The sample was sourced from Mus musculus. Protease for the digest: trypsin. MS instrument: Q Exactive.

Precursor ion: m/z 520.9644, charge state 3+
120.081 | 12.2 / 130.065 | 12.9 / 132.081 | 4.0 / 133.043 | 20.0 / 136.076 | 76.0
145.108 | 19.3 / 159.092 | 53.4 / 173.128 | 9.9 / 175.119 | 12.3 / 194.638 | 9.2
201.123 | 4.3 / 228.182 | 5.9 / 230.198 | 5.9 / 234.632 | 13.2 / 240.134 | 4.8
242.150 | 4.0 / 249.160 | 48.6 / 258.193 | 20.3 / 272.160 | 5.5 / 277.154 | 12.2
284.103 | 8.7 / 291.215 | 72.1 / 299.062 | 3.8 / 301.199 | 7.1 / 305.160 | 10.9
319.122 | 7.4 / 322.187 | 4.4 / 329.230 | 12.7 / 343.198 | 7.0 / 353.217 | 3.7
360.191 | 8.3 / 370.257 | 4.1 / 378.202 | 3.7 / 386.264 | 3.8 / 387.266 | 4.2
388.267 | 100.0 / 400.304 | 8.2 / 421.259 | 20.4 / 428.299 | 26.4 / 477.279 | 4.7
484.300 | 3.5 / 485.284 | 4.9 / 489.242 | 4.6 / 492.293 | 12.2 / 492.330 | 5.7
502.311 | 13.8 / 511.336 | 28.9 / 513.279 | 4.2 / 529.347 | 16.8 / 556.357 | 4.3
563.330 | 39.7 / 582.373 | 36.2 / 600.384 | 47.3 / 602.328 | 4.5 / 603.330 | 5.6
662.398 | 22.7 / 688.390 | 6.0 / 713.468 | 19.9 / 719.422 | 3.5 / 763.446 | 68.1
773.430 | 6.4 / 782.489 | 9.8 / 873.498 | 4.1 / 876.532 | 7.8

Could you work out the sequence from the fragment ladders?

Neutral precursor mass: 1559.871 Da, from m/z 520.9644 at charge 3+.

y series read C-terminus first; origin at water plus a proton (19.018):
y1 291.215: +272.197 = K(+144.10)
y2 388.267: +97.052 = P
y3 502.311: +114.044 = N
y4 688.390: +186.079 = W
Last y -> MH+ (whole peptide): 872.49 = a gap (residues unknown)

Reading from the N-terminal end, the b series starts at a proton (1.007):
b1 258.193: +257.186 = L/I with the terminal +144.10
b2 329.230: +71.037 = A
b3 428.299: +99.069 = V
b4 529.347: +101.048 = T
b5 600.384: +71.037 = A
b6 713.468: +113.084 = L/I
b7 873.498: +160.030 = C(+57.02)

The spectrum is assigned to (itraq4)-LAVTALC(cam)WNPK(itraq4), calculated mass 1559.874 Da. The ladders do not distinguish L from I.

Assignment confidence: 99%
Ion assignments:
m/z 291.215: y1
m/z 388.267: y2
m/z 194.638: y2^2+
m/z 502.311: y3
m/z 688.390: y4
m/z 258.193: b1
m/z 329.230: b2
m/z 428.299: b3
m/z 529.347: b4
m/z 600.384: b5
m/z 713.468: b6
m/z 873.498: b7
m/z 370.257: y2-18
m/z 484.300: y3-18
m/z 485.284: y3-17
m/z 511.336: b4-18
m/z 582.373: b5-18
m/z 230.198: a1
m/z 400.304: a3
m/z 173.128: internal-VT-28
m/z 201.123: internal-VT
m/z 272.160: internal-AVT
m/z 343.198: internal-AVTA
m/z 133.043: imm C(cam)
m/z 159.092: imm W
m/z 145.108: tag ion